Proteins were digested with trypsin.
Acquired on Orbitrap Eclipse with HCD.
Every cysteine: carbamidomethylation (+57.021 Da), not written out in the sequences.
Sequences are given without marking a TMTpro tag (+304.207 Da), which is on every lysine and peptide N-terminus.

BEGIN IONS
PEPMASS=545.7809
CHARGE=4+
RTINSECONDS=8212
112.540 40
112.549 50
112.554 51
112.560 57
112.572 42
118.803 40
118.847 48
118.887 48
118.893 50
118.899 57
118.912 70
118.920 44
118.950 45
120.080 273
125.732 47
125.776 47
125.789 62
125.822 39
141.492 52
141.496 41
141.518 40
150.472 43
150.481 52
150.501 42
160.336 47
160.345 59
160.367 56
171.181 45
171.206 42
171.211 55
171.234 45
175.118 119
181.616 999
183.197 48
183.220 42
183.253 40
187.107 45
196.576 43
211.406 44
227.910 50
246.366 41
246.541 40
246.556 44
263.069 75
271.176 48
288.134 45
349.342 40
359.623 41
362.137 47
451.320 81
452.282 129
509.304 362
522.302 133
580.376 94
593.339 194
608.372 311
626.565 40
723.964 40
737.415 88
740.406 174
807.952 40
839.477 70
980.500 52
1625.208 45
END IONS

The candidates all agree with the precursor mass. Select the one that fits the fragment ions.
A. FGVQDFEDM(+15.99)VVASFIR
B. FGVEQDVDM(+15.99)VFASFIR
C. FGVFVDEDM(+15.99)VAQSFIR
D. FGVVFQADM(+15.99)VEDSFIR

It's B: FGVEQDVDM(+15.99)VFASFIR. For the b and y ions, the match counts are 6 for A, 10 for B, 5 for C and 5 for D.

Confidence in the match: 0.99
Fragment matches:
* 175.118 = y1 +R
* 522.302 = y4 +SFI
* 593.339 = y5 +A
* 740.406 = y6 +F
* 839.477 = y7 +V
* 452.282 = b1 +F
* 509.304 = b2 +G
* 608.372 = b3 +V
* 737.415 = b4 +E
* 980.500 = b6 +QD
* 271.176 = y2-NH3
* 580.376 = a3
* 362.137 = int VDM(+15.99)
* 120.080 = imm F